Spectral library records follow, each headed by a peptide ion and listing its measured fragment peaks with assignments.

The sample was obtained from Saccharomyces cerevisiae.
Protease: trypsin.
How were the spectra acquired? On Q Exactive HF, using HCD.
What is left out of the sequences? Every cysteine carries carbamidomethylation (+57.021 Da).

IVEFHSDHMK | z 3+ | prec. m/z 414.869
110.072 70 imm. H
120.081 32 imm. F
129.103 100 y1-H2O
130.087 54 y1-NH3
136.076 23
147.113 63 y1
169.134 32
175.119 18
183.150 24
185.165 75 a2
187.144 20
197.129 69
201.124 42 VE-CO internal
213.160 15 b2
215.139 23
229.118 32 VE internal
244.166 21
249.124 19
278.153 29 y2
285.135 16 FH internal
340.125 27 HSD internal
358.685 30
368.663 17 y6-H2O++
377.669 47 y6++
405.765 25
451.205 31 y7++
452.264 15
506.721 30 y8-H2O++
522.255 16
551.335 17
556.324 33
565.258 22 y9++
586.411 20
599.262 15 y5-H2O
617.269 58 y5
619.310 65
716.379 18
754.327 43 y6
755.316 19
901.395 29 y7
Certainty: 99%

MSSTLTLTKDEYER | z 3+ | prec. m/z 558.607
110.072 11
129.103 31
136.076 12 imm. Y
146.063 41
175.119 24 y1
187.144 30 TL-CO internal
189.087 11 ST internal
191.085 40 a2
215.139 17 TL internal
219.080 18 b2
240.097 9
258.109 25 SST-H2O internal
273.138 7
276.119 8 SST internal
279.134 11
284.162 10
298.175 9 TLT-H2O internal
316.187 8 TLT internal
385.208 9
454.230 8
467.223 15 y3
470.724 12 y7++
505.815 8
527.264 7 y8++
577.789 26 y9++
596.267 29 y4
634.329 14 y10++
675.846 9 y11-H2O++
684.854 11 y11++
711.296 45 y5
728.373 22 y12++
762.880 8 y13-H2O++
771.887 32 y13++
839.389 46 y6
930.487 8
940.438 100 y7
1053.522 58 y8
1154.569 75 y9
1267.644 14 y10
1382.832 10
Certainty: 99%